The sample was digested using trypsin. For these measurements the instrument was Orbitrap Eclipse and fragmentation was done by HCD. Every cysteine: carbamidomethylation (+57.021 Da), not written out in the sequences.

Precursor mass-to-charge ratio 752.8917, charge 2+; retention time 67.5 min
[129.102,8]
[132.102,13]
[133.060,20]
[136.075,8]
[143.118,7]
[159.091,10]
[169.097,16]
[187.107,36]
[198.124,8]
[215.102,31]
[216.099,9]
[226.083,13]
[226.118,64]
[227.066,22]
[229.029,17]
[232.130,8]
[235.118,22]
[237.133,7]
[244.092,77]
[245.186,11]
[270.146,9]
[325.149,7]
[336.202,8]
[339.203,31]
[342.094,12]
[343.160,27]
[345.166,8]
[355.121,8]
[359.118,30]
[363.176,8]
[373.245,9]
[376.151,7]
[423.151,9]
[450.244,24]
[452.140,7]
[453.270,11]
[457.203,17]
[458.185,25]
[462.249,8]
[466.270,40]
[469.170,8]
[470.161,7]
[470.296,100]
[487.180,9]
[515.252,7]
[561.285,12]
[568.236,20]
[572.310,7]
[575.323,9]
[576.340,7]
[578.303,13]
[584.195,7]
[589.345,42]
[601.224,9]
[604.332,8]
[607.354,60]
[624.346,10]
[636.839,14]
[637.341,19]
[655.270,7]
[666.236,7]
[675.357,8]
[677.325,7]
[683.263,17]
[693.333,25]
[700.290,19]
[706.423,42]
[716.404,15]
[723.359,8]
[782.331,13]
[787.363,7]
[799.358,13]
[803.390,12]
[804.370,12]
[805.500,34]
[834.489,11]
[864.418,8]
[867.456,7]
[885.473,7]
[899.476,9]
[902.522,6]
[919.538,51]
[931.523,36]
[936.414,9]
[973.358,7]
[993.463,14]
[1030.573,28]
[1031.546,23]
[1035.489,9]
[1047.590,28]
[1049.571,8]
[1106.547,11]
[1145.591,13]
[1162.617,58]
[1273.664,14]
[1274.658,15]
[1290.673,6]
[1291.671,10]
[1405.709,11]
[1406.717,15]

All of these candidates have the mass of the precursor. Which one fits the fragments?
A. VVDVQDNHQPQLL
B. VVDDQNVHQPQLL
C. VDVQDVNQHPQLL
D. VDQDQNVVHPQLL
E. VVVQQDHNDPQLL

Result: D, VDQDQNVVHPQLL. A count of matched b and y ions gives 6 for A, 7 for B, 9 for C, 18 for D and 6 for E.

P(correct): 99%
Fragment annotation:
132.102 y1+
245.186 y2+
373.245 y3+
470.296 y4+
607.354 y5+
706.423 y6+
805.500 y7+
919.538 y8+
1047.590 y9+
1162.617 y10+
1290.673 y11+
1405.709 y12+
215.102 b2+
343.160 b3+
458.185 b4+
700.290 b6+
799.358 b7+
1035.489 b9+
453.270 y4-NH3+
902.522 y8-NH3+
1030.573 y9-NH3+
1145.591 y10-NH3+
1273.664 y11-NH3+
636.839 y11-H2O++
637.341 y11-NH3++
325.149 b3-H2O+
568.236 b5-H2O+
683.263 b6-NH3+
782.331 b7-NH3+
187.107 a2+
198.124 internal PQ-CO
216.099 internal DQ-CO
226.118 internal PQ
235.118 internal HP
237.133 internal VH
244.092 internal DQ
336.202 internal VVH
339.203 internal PQL
359.118 internal DQD
363.176 internal HPQ
450.244 internal NVVH
457.203 internal DQNV
487.180 internal DQDQ
1274.658 y11-NH3+ isotope
1291.671 y11+ isotope
1406.717 y12+ isotope